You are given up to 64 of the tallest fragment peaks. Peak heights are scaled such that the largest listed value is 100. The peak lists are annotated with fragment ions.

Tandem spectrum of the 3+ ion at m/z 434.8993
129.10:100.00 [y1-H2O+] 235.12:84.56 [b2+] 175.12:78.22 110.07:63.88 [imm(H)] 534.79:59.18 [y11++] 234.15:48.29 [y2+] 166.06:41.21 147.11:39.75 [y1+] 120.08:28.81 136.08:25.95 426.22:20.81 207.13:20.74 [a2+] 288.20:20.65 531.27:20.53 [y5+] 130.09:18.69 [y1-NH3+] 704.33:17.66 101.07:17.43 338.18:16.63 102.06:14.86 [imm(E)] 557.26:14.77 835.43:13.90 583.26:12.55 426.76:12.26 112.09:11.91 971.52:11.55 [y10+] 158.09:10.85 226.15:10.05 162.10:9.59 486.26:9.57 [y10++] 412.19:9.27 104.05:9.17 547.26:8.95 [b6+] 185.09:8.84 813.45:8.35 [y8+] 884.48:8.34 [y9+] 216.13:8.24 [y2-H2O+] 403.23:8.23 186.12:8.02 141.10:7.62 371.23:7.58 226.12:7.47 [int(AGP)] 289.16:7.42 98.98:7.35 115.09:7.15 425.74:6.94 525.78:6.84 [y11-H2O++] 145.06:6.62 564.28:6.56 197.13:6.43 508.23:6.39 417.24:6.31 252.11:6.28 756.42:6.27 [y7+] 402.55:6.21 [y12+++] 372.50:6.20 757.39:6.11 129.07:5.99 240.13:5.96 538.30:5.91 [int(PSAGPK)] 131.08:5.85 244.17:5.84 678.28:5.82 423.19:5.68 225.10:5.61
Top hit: PHPSAGPKPAESK (99%)
Molecular formula: C57H91N17O18; Calculated monoisotopic mass: 1301.6728 Da; Precursor mass error: +2.5 ppm; Intensity explained: 51%; Bond coverage: 9 of 12; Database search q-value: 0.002; Protein's organism: Homo sapiens; Cleavage: one end was not made by the enzyme

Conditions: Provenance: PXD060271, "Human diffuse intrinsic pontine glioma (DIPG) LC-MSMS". The sample under study is from Homo sapiens. Protease: trypsin. Mass spectrometer: Q Exactive HF. Fragmentation method: HCD.